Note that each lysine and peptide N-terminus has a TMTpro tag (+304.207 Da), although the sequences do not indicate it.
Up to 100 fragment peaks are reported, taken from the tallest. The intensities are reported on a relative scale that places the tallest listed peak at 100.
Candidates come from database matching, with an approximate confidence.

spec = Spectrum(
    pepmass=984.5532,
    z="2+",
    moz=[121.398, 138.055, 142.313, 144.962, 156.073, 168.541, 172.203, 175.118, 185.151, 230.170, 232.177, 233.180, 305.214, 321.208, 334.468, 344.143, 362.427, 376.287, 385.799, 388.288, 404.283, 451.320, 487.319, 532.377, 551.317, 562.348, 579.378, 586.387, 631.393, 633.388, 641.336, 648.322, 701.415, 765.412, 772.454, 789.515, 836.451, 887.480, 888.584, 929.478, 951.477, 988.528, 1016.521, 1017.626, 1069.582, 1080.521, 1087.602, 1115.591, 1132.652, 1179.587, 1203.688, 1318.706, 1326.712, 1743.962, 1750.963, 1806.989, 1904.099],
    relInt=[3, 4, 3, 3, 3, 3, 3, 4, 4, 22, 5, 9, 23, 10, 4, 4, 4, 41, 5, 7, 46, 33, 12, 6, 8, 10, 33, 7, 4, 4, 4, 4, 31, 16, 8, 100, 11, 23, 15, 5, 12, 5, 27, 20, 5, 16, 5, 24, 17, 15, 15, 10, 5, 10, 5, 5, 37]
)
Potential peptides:
  VM(+15.99)VDAN(+0.98)EVPIQK, probability 0.99
Formula: C74[13C]14H148N16[15N]4O27S
Monoisotopic mass: 1967.0895 Da
Error: +1.2 ppm
Matched intensity: 74%
Cleavages seen: 10 of 11
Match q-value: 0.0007
Organism: Mus musculus
Neutral mass: 1967.092 Da
Identified fragments:
- 305.214: intact tag
- 344.143: internal N(+0.98)EV
- 376.287: a1+
- 404.283: b1+
- 451.320: y1+
- 487.319: b2-CH4SO+
- 551.317: b2+
- 562.348: y2-NH3+
- 579.378: y2+
- 586.387: b3-CH4SO+
- 701.415: b4-CH4SO+
- 765.412: b4+
- 772.454: b5-CH4SO+
- 789.515: y4+
- 836.451: b5+
- 887.480: b6-CH4SO+
- 888.584: y5+
- 951.477: b6+
- 1016.521: b7-CH4SO+
- 1017.626: y6+
- 1080.521: b7+
- 1115.591: b8-CH4SO+
- 1132.652: y7+
- 1179.587: b8+
- 1203.688: y8+
- 1318.706: y9+

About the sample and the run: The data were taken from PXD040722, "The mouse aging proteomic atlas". Derived from Mus musculus. Experimental condition: strain: C57BL/6J; genotype: wild type; mixed in run: ages 6, 15, 24 and 30 months. Cleaved with trypsin. Source instrument: Orbitrap Fusion Lumos.